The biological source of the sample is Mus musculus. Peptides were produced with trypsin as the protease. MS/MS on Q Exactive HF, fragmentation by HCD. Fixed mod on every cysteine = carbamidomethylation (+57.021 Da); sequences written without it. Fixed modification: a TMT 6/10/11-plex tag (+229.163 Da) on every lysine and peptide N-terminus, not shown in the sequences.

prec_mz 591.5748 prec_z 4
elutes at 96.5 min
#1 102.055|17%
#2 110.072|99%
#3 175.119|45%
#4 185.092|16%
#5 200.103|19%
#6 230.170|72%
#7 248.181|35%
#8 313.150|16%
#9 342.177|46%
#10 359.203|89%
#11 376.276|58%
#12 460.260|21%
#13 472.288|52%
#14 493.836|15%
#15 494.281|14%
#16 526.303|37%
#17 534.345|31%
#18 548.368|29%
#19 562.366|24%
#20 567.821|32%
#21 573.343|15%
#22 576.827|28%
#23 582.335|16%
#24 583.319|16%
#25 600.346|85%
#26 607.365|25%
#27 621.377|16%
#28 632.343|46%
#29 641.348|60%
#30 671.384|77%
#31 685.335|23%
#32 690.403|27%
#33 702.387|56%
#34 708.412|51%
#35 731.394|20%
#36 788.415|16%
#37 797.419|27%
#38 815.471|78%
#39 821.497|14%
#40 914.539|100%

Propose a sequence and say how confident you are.
1) ETIELVHTEPTNVAQLPSR (confidence 0.99)

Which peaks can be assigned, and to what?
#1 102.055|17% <imm. E>
#2 110.072|99% <imm. H>
#3 175.119|45% <y1>
#4 185.092|16% <internal PS>
#5 200.103|19% <internal AQ>
#6 230.170|72% <whole tag>
#7 248.181|35% <none>
#8 313.150|16% <internal PTN>
#9 342.177|46% <y3-17>
#10 359.203|89% <y3>
#11 376.276|58% <none>
#12 460.260|21% <b2>
#13 472.288|52% <y4>
#14 493.836|15% <none>
#15 494.281|14% <none>
#16 526.303|37% <b7^2+>
#17 534.345|31% <none>
#18 548.368|29% <none>
#19 562.366|24% <none>
#20 567.821|32% <b8-18^2+>
#21 573.343|15% <b3>
#22 576.827|28% <b8^2+>
#23 582.335|16% <y5-18>
#24 583.319|16% <y5-17>
#25 600.346|85% <y5>
#26 607.365|25% <none>
#27 621.377|16% <none>
#28 632.343|46% <b9-18^2+>
#29 641.348|60% <b9^2+>
#30 671.384|77% <y6>
#31 685.335|23% <none>
#32 690.403|27% <none>
#33 702.387|56% <b4>
#34 708.412|51% <none>
#35 731.394|20% <b11-18^2+>
#36 788.415|16% <b12-18^2+>
#37 797.419|27% <b12^2+>
#38 815.471|78% <b5>
#39 821.497|14% <none>
#40 914.539|100% <b6>